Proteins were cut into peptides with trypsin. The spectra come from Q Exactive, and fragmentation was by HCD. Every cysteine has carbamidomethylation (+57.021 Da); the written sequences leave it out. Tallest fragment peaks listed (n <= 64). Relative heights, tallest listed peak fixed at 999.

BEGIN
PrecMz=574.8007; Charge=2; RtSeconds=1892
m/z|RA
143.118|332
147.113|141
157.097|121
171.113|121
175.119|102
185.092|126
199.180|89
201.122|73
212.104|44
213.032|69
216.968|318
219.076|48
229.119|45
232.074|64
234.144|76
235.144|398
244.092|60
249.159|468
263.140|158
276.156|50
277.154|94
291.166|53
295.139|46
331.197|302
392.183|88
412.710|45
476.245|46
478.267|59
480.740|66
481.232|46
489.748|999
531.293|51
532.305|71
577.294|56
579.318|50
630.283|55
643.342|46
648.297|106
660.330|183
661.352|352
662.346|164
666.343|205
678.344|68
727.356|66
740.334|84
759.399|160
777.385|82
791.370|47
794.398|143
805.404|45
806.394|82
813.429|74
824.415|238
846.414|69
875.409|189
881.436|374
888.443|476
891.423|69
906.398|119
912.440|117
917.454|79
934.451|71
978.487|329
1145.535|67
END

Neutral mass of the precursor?
Evaluating 2 × (m/z − 1.00728) gives 1147.587 Da.

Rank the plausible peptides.
1) AVPSQSTFPSK: very strong

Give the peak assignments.
143.118	a2+
147.113	y1+
171.113	b2+
234.144	y2+
331.197	y3+
478.267	y4+
480.740	y9-H2O++
481.232	y9-NH3++
489.748	y9++
579.318	y5+
648.297	int(PSQSTF)
666.343	y6+
777.385	y7-NH3+
794.398	y7+
881.436	y8+
978.487	y9+